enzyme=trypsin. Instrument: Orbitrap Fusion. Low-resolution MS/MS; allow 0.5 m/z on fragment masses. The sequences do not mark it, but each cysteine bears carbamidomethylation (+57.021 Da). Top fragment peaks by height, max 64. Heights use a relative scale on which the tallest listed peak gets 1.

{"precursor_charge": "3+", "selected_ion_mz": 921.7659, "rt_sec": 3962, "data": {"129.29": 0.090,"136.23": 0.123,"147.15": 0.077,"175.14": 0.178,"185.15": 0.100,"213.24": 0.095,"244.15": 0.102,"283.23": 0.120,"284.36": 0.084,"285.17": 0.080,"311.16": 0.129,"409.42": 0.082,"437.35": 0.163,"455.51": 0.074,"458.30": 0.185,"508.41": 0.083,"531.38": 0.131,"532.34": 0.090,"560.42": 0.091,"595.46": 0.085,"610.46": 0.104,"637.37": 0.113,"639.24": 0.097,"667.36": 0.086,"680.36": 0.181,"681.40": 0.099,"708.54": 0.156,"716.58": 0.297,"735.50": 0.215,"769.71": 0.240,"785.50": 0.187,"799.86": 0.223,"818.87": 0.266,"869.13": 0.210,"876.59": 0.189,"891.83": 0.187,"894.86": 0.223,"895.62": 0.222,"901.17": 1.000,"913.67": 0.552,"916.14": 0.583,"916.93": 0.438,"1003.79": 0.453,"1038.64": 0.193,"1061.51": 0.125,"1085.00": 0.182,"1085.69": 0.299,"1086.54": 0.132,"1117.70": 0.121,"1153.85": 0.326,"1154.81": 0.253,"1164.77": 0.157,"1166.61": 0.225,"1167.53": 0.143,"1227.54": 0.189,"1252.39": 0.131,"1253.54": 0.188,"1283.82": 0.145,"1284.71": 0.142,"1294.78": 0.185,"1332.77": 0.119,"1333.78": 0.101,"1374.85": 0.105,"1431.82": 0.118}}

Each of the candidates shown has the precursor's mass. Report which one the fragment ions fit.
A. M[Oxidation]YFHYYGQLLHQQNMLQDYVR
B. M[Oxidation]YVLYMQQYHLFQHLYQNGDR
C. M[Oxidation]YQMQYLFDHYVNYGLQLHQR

M[Oxidation]YFHYYGQLLHQQNMLQDYVR, option A. The counts of b and y ions that match are 19 for A, 5 for B and 6 for C.

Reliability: secure, 99%
Marked peaks: 175.14 is y1, 437.35 is y3, 680.36 is y5, 1038.64 is y8, 1166.61 is y9, 1294.78 is y10, 1431.82 is y11, 716.58 is y11^2, 1003.79 is y16^2, 1085.00 is y17^2, 1153.85 is y18^2, 769.71 is y18^3, 1227.54 is y19^2, 818.87 is y19^3, 311.16 is b2, 458.30 is b3, 595.46 is b4, 610.46 is b9^2, 1332.77 is b10, 735.50 is b11^2, 799.86 is b12^2, 147.15 is b2-H2O^2, 283.23 is a2, 916.14 is precursor-H2O^3, 136.23 is Imm-Y, 681.40 is y5 13C, 1167.53 is y9 13C, 1333.78 is b10 13C